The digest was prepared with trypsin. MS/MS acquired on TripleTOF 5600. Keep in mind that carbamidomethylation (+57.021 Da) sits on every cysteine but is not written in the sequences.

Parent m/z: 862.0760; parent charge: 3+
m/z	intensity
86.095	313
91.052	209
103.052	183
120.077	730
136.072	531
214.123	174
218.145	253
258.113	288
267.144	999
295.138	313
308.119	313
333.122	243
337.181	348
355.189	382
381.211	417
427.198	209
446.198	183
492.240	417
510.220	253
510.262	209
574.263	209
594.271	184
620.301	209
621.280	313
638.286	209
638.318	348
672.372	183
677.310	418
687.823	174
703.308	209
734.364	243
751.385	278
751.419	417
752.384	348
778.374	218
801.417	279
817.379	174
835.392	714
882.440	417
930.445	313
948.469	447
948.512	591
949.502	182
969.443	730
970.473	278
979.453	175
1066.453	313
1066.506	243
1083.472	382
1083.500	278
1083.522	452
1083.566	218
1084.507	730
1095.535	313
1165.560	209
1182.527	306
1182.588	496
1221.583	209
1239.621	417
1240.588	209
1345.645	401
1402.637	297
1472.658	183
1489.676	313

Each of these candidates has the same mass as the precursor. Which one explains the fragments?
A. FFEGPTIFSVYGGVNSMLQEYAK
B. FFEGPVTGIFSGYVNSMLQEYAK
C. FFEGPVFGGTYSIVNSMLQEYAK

B. Matching the b and y ions to the spectrum gives 10 for A, 14 for B and 7 for C.

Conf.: 99%
Ion assignments:
ion	m/z
y3	381.211
y4	510.262
y5	638.318
y6	751.385
y7	882.440
y9	1083.522
y11	1345.645
y13	1489.676
b7	778.374
b8	835.392
b9	948.469
b10	1095.535
b11	1182.588
b12	1239.621
y4-H2O	492.240
y5-H2O	620.301
y5-NH3	621.280
y6-NH3	734.364
y9-NH3	1066.506
y10-NH3	1165.560
y13-NH3	1472.658
b8-H2O	817.379
b12-H2O	1221.583
NSM internal	333.122
immonium L/I	86.095